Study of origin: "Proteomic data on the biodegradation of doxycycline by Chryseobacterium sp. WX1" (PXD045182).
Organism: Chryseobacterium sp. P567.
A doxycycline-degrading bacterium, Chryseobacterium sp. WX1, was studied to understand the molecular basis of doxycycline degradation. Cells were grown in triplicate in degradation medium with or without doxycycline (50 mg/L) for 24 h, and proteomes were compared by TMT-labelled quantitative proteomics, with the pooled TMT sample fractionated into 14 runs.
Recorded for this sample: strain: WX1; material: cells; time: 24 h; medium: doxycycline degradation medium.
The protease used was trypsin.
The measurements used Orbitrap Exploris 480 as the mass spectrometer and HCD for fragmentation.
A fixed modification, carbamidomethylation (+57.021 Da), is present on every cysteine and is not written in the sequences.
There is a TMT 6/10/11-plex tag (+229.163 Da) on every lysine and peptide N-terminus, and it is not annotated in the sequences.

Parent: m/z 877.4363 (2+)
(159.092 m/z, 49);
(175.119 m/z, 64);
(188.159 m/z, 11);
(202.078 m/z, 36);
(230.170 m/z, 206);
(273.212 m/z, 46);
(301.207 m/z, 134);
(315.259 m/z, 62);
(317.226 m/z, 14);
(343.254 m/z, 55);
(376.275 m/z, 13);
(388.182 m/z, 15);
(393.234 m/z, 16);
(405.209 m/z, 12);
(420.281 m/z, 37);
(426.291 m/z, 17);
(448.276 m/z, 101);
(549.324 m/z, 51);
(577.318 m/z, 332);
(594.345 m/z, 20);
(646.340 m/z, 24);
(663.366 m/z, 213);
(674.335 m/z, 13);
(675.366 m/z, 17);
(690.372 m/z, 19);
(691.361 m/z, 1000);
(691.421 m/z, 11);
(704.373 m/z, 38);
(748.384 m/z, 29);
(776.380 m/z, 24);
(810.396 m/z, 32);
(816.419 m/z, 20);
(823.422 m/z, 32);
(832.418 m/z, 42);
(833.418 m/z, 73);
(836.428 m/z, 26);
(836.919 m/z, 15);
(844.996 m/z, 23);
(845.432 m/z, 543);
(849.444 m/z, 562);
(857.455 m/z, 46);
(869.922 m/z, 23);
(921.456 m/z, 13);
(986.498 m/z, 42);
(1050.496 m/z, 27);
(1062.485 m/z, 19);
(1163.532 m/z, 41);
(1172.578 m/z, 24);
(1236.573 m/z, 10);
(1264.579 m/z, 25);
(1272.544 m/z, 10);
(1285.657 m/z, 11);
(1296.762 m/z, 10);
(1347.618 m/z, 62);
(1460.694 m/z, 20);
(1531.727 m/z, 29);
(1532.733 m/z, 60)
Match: LM(+15.99)TTNDEWITER
Probability correct: 0.90
Calculated monoisotopic mass: 1752.8555 Da
Precursor error: +1.4 ppm
Explained intensity: 32%
Cleavages seen: 9 of 11
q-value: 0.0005
Order not shown by the fragments: N5-D6, T10-E11
Ion assignments: 175.12 y1+, 405.21 y3+, 704.37 y5+, 833.42 y6+, 1062.49 y8+, 1163.53 y9+, 1264.58 y10+, 343.25 b1+, 921.46 b6+, 1050.50 b7+, 1236.57 b8+, 388.18 y3-NH3+, 1347.62 y11-CH4SO+, 426.29 b2-CH4SO+, 857.46 b6-CH4SO+, 986.50 b7-CH4SO+, 1172.58 b8-CH4SO+, 1285.66 b9-CH4SO+, 315.26 a1+, 845.43 p-CH4SO++, 159.09 immonium W, 230.17 tag ion